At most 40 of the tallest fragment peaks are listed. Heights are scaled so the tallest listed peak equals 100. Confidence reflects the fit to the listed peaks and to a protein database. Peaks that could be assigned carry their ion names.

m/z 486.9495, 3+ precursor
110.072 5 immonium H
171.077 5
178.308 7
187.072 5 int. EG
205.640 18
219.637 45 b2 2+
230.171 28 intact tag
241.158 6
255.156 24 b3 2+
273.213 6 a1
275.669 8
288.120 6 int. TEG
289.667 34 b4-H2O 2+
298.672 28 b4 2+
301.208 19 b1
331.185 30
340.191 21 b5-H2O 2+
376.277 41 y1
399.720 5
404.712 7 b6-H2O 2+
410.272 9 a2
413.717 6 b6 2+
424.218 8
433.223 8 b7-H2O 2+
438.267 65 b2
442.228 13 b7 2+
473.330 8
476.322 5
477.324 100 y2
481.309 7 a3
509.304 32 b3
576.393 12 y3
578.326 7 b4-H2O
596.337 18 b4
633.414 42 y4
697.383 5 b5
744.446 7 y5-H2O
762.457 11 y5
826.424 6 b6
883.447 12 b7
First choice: (tmt)-AHASTEGVTK(tmt)
Chance of being right: 99%
PTMs: a TMT 6/10/11-plex tag on the N-terminus and a TMT 6/10/11-plex tag on K10; Error: +1.6 ppm; Backbone bonds with an ion: 9 of 9; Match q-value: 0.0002; Observed mass: 1457.827 Da

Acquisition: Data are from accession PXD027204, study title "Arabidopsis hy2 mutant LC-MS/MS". The sample was sourced from Arabidopsis thaliana. Recorded for this sample: strain: Col-4; material: seedlings; genotype: wild type; medium: half-strength Murashige and Skoog, 1% sucrose, agar; fraction: 5. Digestion of the proteins employed trypsin. Mass spectrometer Orbitrap Fusion Lumos, fragmentation HCD.